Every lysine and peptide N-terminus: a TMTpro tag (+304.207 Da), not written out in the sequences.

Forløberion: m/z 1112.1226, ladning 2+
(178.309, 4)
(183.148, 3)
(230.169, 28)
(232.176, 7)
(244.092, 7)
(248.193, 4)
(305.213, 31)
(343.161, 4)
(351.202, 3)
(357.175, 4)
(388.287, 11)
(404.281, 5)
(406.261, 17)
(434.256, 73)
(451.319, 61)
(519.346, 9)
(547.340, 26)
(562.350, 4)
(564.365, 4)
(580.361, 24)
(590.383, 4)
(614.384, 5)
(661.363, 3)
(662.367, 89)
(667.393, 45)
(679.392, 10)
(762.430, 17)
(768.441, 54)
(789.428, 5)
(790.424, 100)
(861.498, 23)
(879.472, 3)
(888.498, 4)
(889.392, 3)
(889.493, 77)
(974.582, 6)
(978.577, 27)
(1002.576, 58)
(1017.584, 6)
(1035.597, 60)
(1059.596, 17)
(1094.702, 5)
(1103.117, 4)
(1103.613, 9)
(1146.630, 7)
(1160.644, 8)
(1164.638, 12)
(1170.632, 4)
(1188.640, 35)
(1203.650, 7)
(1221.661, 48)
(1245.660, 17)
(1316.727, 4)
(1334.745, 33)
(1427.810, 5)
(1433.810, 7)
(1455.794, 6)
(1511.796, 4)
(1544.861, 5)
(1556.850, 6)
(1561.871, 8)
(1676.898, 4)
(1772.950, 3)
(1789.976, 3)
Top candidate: EIDQVLGEGPITSEK (secure, 99%)
PTMs: only the fixed ones
Molecular formula: C85[13C]14H165N19[15N]4O33
Calculated monoisotopic mass: 2222.2291 Da
Share of listed intensity explained: 90%
Bond coverage: 13 of 14
Protein: Cytochrome P450 20A1 (Cyp20a1, Q8BKE6)
Residues: 305-319
Protein's organism: Mus musculus
Measured neutral mass: 2222.231 Da
Order taken from the database: P10-I11
Fragment annotation:
(178.309, 4) <?>
(183.148, 3) <?>
(230.169, 28) <?>
(232.176, 7) <?>
(244.092, 7) <int(DQ)>
(248.193, 4) <?>
(305.213, 31) <cleaved tag>
(343.161, 4) <int(DQV)>
(351.202, 3) <?>
(357.175, 4) <int(IDQ)>
(388.287, 11) <?>
(404.281, 5) <?>
(406.261, 17) <a1>
(434.256, 73) <b1>
(451.319, 61) <y1>
(519.346, 9) <a2>
(547.340, 26) <b2>
(562.350, 4) <y2-H2O>
(564.365, 4) <?>
(580.361, 24) <y2>
(590.383, 4) <?>
(614.384, 5) <?>
(661.363, 3) <?>
(662.367, 89) <b3>
(667.393, 45) <y3>
(679.392, 10) <?>
(762.430, 17) <a4>
(768.441, 54) <y4>
(789.428, 5) <?>
(790.424, 100) <b4>
(861.498, 23) <a5>
(879.472, 3) <?>
(888.498, 4) <?>
(889.392, 3) <?>
(889.493, 77) <b5>
(974.582, 6) <a6>
(978.577, 27) <y6>
(1002.576, 58) <b6>
(1017.584, 6) <y7-H2O>
(1035.597, 60) <y7>
(1059.596, 17) <b7>
(1094.702, 5) <?>
(1103.117, 4) <precursor-H2O(2+)>
(1103.613, 9) <precursor-NH3(2+)>
(1146.630, 7) <y8-H2O>
(1160.644, 8) <a8>
(1164.638, 12) <y8>
(1170.632, 4) <b8-H2O>
(1188.640, 35) <b8>
(1203.650, 7) <y9-H2O>
(1221.661, 48) <y9>
(1245.660, 17) <b9>
(1316.727, 4) <y10-H2O>
(1334.745, 33) <y10>
(1427.810, 5) <a11>
(1433.810, 7) <y11>
(1455.794, 6) <b11>
(1511.796, 4) <?>
(1544.861, 5) <?>
(1556.850, 6) <b12>
(1561.871, 8) <y12>
(1676.898, 4) <y13>
(1772.950, 3) <?>
(1789.976, 3) <y14>

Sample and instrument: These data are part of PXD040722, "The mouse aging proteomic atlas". The material is from Mus musculus. Protein digestion was performed with trypsin. Acquired on Orbitrap Fusion Lumos.